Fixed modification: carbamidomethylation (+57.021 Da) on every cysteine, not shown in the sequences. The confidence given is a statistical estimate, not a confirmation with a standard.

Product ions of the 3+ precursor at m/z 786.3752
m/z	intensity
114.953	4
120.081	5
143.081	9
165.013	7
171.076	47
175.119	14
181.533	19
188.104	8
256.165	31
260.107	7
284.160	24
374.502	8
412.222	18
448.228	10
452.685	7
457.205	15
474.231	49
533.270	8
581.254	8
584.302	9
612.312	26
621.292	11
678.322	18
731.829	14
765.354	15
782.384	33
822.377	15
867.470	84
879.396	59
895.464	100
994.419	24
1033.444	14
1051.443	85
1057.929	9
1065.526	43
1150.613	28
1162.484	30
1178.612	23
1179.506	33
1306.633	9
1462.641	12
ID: DGRP(ox)GLP(ox)GLP(ox)GIQGDGGSGFP(ox)GER - 70%
Labelled peaks:
y1 175.119
y4 474.231
y5 621.292
y6 678.322
y7 765.354
y8 822.377
y9 879.396
y10 994.419
y11 1051.443
y12 1179.506
y15 1462.641
y15++ 731.829
b6 612.312
b8 782.384
b9 895.464
b9++ 448.228
b11 1065.526
b11++ 533.270
b12 1178.612
y4-NH3 457.205
y11-H2O 1033.444
y12-NH3 1162.484
y12-H2O++ 581.254
a9 867.470
internal-P(ox)G-CO 143.081
internal-P(ox)G 171.076
internal-P(ox)GL 284.160
internal-P(ox)GIQ 412.222
imm. F 120.081

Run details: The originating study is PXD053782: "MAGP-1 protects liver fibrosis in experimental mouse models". organism=Mus musculus. Recorded for this sample: material: liver extracellular matrix scaffold; genotype: wild type (Mfap2+/+ littermate); treatment: carbon tetrachloride (CCl4) injection; time: 8 weeks of CCl4; extract: decellularized insoluble matrix, in-solution digest. enzyme=trypsin. For these measurements the instrument was LTQ Orbitrap Elite and fragmentation was done by HCD.